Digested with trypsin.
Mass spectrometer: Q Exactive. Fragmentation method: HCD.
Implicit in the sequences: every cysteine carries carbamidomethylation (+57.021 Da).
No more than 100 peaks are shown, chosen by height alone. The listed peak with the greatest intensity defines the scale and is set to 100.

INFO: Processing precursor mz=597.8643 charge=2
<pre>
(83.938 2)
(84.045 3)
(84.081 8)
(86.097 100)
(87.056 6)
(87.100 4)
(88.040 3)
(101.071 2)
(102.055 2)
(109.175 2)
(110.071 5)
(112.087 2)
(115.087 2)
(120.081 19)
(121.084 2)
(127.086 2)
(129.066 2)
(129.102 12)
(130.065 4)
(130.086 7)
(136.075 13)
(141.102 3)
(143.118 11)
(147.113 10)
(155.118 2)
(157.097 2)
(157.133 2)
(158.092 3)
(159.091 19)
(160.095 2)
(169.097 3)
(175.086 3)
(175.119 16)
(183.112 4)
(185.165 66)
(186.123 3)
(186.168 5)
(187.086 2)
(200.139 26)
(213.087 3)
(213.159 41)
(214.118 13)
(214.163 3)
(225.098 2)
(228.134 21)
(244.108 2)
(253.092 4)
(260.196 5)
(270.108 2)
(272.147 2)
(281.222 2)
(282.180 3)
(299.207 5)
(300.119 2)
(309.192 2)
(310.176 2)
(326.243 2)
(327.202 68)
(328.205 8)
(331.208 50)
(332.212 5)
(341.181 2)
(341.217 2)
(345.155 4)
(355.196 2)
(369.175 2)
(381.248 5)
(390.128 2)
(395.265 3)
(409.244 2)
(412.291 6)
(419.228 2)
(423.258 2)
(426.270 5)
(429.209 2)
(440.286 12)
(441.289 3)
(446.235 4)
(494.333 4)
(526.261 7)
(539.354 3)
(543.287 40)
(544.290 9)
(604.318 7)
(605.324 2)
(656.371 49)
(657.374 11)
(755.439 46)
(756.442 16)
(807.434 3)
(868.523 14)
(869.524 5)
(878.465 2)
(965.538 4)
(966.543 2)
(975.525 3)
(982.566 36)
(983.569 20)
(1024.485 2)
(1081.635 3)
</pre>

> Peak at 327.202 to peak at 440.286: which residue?
The gap comes to 113.084. The residue that fits is leucine or isoleucine (L/I), residue mass 113.084.

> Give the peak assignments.
- 86.097: L/I immonium
- 327.202: b3
- 185.165: a2
- 331.208: y3
- 656.371: y6
- 755.439: y7
- 213.159: b2
- 543.287: y5
- 982.566: y9
- 200.139: internal NL-CO
- 228.134: internal NL
- 983.569: y9 iso1
- 175.119: y1
- 756.442: y7 iso1
- 868.523: y8
- 214.118: internal VN
- 440.286: b4
- 129.102: internal GV-CO
- 657.374: y6 iso1
- 544.290: y5 iso1
- 328.205: b3 iso1
- 526.261: y5-NH3
- 87.056: N immonium
- 412.291: a4
- 869.524: y8 iso1
- 186.168: a2 iso1
- 332.212: y3 iso1
- 426.270: internal VNLV
- 299.207: a3
- 446.235: y4
- 87.100: L/I immonium iso1
- 965.538: y9-NH3
- 214.163: b2 iso1
- 88.040: D immonium
- 213.087: internal PD
- 1081.635: y10
- 158.092: y1-NH3
- 186.123: internal VN-CO
- 539.354: b5
- 441.289: b4 iso1
- 423.258: b4-NH3
- 310.176: b3-NH3
- 369.175: internal PDGV
- 270.108: internal PDG
- 112.087: R-NH3 immonium
- 272.147: y5^2
- 429.209: y4-NH3
- 326.243: internal LVL
- 966.543: y9-NH3 iso1
- 157.097: internal GV
- 309.192: b3-H2O

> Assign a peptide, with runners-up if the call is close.
#1 IVNLVLPDGVR (99%)

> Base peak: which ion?
m/z 86.097 = L/I immonium; the immonium ion of leucine or isoleucine.

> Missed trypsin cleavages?
Zero missed sites.

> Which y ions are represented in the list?
y1, y3, y4, y5, y6, y7, y8, y9 and y10.